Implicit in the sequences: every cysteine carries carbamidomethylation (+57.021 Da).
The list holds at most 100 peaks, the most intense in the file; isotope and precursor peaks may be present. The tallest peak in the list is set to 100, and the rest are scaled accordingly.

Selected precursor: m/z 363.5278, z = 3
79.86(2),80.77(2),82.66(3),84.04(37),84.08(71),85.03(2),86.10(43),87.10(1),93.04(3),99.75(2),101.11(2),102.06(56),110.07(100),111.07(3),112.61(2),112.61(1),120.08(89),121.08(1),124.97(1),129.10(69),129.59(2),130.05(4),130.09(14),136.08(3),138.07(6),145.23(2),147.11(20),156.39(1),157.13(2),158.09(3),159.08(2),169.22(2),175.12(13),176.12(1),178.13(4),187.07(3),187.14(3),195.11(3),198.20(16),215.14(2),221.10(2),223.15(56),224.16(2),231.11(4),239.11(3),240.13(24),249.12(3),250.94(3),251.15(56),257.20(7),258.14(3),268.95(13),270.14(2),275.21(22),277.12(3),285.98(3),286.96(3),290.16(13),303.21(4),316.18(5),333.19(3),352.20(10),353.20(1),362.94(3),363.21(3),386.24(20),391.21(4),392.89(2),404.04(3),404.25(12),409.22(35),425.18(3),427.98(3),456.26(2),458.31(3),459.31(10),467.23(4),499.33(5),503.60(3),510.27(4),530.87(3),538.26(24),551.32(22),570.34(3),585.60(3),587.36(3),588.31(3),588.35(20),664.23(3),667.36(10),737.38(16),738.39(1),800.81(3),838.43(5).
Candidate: HITGEFEKK
ID confidence: firm, 99%
Elemental formula: C49H77N13O15 | Theoretical neutral mass: 1087.5662 Da | Precursor mass error: -4.3 ppm | Intensity explained: 79% | Bonds covered: 7 of 8 | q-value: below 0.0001 | From protein: GTP-binding nuclear protein (G4V793) | Residues: 29-37
What each peak is: 147.11 (y1); 275.21 (y2); 404.25 (y3); 551.32 (y4); 737.38 (y6); 838.43 (y7); 251.15 (b2); 352.20 (b3); 409.22 (b4); 538.26 (b5); 129.10 (y1-H2O); 130.09 (y1-NH3); 257.20 (y2-H2O); 129.59 (y2-NH3(2+)); 386.24 (y3-H2O); 391.21 (b4-H2O); 223.15 (a2); 510.27 (a5); 159.08 (TG internal); 187.07 (GE internal); 187.14 (IT-CO internal); 215.14 (IT internal); 240.13 (EK-H2O internal); 249.12 (EF-CO internal); 258.14 (EK internal); 277.12 (EF internal); 84.04 (E-H2O immonium); 84.08 (K-NH3 immonium); 86.10 (L/I immonium); 101.11 (K immonium); 102.06 (E immonium); 110.07 (H immonium); 120.08 (F immonium); 87.10 (L/I immonium+i); 111.07 (H immonium+i); 121.08 (F immonium+i); 224.16 (a2+i); 353.20 (b3+i); 738.39 (y6+i)

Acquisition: The sample was prepared from Schistosoma mansoni. The sample: material: esophageal fragment of adult worm; time: adult, 45 days after mouse infection. The proteins had been digested by trypsin. Source instrument: Q Exactive HF.